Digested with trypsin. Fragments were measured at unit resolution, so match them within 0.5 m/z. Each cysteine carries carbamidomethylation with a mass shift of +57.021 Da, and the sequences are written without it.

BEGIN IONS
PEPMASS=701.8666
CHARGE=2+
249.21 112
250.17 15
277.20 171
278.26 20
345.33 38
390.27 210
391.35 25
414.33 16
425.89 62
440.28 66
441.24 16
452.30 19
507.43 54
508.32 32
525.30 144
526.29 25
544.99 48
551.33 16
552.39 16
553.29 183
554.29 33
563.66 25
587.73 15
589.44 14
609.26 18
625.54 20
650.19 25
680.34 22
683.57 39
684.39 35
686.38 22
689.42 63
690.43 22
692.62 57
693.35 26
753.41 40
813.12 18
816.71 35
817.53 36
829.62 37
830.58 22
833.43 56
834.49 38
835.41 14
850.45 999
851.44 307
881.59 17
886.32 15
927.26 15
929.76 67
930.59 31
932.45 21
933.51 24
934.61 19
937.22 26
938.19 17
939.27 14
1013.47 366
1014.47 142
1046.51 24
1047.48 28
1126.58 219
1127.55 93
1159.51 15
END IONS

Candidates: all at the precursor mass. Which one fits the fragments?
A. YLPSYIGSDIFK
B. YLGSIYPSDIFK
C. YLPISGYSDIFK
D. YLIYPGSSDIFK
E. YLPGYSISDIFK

Choice D, YLIYPGSSDIFK. The b and y ions that match come to 6 for A, 5 for B, 6 for C, 13 for D and 5 for E.

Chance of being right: 0.99
Fragment annotation:
753.41	y7
850.45	y8
425.89	y8++
1013.47	y9
507.43	y9++
1126.58	y10
277.20	b2
390.27	b3
553.29	b4
833.43	y8-NH3
689.42	b6-H2O
249.21	a2
525.30	a4
391.35	b3 13C
554.29	b4 13C
690.43	b6-H2O 13C
834.49	y8-NH3 13C
851.44	y8 13C
1014.47	y9 13C
1127.55	y10 13C